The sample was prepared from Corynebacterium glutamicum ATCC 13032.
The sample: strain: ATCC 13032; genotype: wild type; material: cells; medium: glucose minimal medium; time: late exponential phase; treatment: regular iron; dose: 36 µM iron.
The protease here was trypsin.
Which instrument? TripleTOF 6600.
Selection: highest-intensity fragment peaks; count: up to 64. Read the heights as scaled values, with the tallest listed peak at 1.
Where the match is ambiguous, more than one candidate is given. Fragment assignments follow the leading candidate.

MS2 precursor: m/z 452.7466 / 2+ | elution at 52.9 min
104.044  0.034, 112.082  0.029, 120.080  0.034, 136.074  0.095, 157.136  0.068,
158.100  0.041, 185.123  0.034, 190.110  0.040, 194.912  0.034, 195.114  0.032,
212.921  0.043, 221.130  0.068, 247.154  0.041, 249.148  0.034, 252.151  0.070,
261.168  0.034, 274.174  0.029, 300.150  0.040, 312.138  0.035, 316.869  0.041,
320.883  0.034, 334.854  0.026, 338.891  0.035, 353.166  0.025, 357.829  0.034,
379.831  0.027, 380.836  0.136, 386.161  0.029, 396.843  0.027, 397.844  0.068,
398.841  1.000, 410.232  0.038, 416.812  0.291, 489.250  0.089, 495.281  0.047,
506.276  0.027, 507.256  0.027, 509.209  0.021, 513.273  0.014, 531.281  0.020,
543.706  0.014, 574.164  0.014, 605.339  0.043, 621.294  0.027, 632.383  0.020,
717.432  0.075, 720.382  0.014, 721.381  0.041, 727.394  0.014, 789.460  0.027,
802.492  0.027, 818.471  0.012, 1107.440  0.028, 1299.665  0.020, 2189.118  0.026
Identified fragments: 120.08 -> immonium F, 157.14 -> a2, 300.15 -> b3, 489.25 -> y4-NH3, 506.28 -> y4, 605.34 -> y5
Best match: AIDVPSFR (strong, 90%)
Chemical formula: C41H65N11O12; Calculated monoisotopic mass: 903.4814 Da; Intensity explained: 9%; Bond coverage: 2 of 7; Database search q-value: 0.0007; Source protein: Small ribosomal subunit protein uS4 (rpsD, Q8NSV4); Location: 124-131; Neutral mass: 903.479 Da; Stretches of unproven order: A1-D3, P5-R8